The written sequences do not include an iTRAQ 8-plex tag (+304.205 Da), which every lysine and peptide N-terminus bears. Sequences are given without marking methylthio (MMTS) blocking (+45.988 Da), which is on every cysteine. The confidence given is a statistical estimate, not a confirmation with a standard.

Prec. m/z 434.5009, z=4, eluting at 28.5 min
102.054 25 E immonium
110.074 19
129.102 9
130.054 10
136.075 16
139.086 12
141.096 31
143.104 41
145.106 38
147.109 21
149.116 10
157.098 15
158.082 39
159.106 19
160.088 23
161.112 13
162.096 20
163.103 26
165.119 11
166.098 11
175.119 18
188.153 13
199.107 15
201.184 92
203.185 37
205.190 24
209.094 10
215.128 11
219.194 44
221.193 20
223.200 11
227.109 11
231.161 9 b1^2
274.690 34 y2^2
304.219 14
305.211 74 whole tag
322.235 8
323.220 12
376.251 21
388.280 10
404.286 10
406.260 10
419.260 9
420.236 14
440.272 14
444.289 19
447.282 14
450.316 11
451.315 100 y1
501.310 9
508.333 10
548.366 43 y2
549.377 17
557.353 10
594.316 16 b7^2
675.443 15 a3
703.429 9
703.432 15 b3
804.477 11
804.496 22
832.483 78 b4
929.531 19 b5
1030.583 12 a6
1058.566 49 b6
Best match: RLEEPEEPK 99%
Mods: only the fixed ones | Calculated monoisotopic mass: 1733.9773 Da | Precursor mass error: -1.6 ppm | Backbone bonds with an ion: 7 of 8 | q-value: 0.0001 | Organism: Homo sapiens | Measured neutral mass: 1733.974 Da | Residues the ladder does not order: L2-E3

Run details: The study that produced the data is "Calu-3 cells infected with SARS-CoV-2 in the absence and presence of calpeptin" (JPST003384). The biological material was derived from Homo sapiens. Recorded for this sample: strain: Calu-3; material: cells. Digestion: trypsin. What were the spectra measured on? TripleTOF 5600.